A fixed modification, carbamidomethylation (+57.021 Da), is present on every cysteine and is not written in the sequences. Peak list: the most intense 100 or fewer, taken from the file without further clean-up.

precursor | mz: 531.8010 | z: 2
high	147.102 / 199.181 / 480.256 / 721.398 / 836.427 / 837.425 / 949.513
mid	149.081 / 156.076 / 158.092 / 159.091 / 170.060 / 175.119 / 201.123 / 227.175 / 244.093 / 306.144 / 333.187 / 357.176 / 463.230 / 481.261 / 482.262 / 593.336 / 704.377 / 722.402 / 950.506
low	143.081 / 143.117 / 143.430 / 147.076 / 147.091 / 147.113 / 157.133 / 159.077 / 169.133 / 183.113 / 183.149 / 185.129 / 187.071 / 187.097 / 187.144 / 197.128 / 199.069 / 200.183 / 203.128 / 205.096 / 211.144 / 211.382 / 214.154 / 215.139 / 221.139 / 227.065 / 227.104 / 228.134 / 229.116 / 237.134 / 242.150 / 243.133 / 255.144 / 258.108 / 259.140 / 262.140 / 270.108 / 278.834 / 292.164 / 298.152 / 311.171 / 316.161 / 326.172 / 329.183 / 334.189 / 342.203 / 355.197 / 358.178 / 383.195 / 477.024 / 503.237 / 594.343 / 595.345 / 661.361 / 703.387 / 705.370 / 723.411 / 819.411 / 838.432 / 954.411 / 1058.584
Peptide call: ILDQLFGTR
Probability correct: 99%
Theoretical neutral mass: 1061.5869 Da; Error: +0.5 ppm; Share of listed intensity explained: 66%; Bonds covered: 7 of 8; Precursor neutral mass: 1061.587 Da; Order not shown by the fragments: G7-T8
Labelled peaks:
* 158.092 = y1-17
* 159.077 = internal GT
* 175.119 = y1
* 199.181 = a2
* 200.183 = a2 M+1
* 201.123 = internal LD-28
* 205.096 = internal FG
* 214.154 = internal QL-28
* 227.175 = b2
* 229.116 = internal LD
* 242.150 = internal QL
* 244.093 = internal DQ
* 259.140 = y2-17
* 306.144 = internal FGT
* 316.161 = y3-17
* 333.187 = y3
* 334.189 = y3 M+1
* 342.203 = b3
* 357.176 = internal LDQ
* 358.178 = internal LDQ M+1
* 463.230 = y4-17
* 480.256 = y4
* 481.261 = y4 M+1
* 593.336 = y5
* 594.343 = y5 M+1
* 703.387 = y6-18
* 704.377 = y6-17
* 721.398 = y6
* 722.402 = y6 M+1
* 723.411 = y6 M+2
* 836.427 = y7
* 837.425 = y7 M+1
* 838.432 = y7 M+2
* 949.513 = y8

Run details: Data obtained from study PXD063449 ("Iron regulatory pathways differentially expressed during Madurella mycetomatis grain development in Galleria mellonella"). Organism(s): Madurella mycetomatis. The sample: strain: MM55; material: mycelia; treatment: iron limitation; time: 7 days; medium: iron-deplete yeast nitrogen base with glucose and glutamine, pH 6.5; extract: SDS lysate, FASP tryptic digest. Digestion of the proteins employed trypsin. Note that the data were acquired on Q Exactive with HCD fragmentation.